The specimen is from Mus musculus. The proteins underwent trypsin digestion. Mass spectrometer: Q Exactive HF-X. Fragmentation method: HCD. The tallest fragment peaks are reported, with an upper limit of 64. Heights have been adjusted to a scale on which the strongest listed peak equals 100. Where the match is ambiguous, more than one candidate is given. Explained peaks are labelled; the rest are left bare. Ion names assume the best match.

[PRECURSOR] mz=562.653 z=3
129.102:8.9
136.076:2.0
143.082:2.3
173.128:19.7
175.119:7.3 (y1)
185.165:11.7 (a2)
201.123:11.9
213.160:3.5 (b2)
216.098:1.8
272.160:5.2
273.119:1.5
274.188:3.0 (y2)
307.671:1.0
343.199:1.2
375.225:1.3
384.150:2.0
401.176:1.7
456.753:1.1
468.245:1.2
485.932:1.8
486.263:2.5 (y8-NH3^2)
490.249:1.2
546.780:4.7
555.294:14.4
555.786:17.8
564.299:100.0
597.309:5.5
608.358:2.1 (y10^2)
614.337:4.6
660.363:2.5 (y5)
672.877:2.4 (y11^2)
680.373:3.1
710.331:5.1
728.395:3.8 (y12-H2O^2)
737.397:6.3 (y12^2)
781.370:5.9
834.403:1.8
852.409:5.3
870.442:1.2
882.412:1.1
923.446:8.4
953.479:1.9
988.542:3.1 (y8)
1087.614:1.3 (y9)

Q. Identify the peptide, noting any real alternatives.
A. {"LVEEKVSQLKEEVR": "99%"}
Probable co-eluting peptide: SLAAAGYDVEK [z=2] - 201.123 -> b2; 272.160 -> b3; 343.199 -> b4; 375.225 -> y3; 490.249 -> y4; 710.331 -> y6; 781.370 -> y7; 852.409 -> y8; 923.446 -> y9